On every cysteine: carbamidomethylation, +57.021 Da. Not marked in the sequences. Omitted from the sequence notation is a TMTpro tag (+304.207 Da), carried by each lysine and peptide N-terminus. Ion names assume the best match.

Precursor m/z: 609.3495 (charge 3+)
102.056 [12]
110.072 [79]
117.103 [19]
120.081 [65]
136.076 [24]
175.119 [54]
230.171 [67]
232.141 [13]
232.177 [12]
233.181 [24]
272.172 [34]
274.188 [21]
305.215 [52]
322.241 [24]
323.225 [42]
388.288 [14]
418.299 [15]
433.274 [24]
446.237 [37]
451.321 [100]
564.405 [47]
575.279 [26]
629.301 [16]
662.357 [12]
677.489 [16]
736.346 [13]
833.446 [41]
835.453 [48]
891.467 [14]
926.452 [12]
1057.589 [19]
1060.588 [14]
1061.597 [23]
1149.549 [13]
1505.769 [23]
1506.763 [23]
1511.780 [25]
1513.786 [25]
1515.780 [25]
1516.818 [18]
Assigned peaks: 451.321 is y_1 +K | 564.405 is y_2 +L | 677.489 is y_3 +I | 891.467 is b_4 | 446.237 is b_4 2+ | 1149.549 is b_6 +EE | 575.279 is b_6 2+ | 662.357 is b_2-NH3 | 102.056 is immonium E | 305.215 is intact tag
Proposed peptide: W[+31.9898]RPDEEILK (90%)
Modifications: dioxidation on W1
Elemental formula: C70[13C]14H134N16[15N]4O24
Calculated mass: 1825.0231 Da
Mass error: +2.0 ppm
Protein match: RNA-binding protein RO60 (RO60, P10155)
Taxon: Homo sapiens
Neutral mass: 1825.027 Da
Stretches of unproven order: W1-D4

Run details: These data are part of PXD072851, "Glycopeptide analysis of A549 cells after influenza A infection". enzyme=trypsin. Precursor fragmentation: HCD.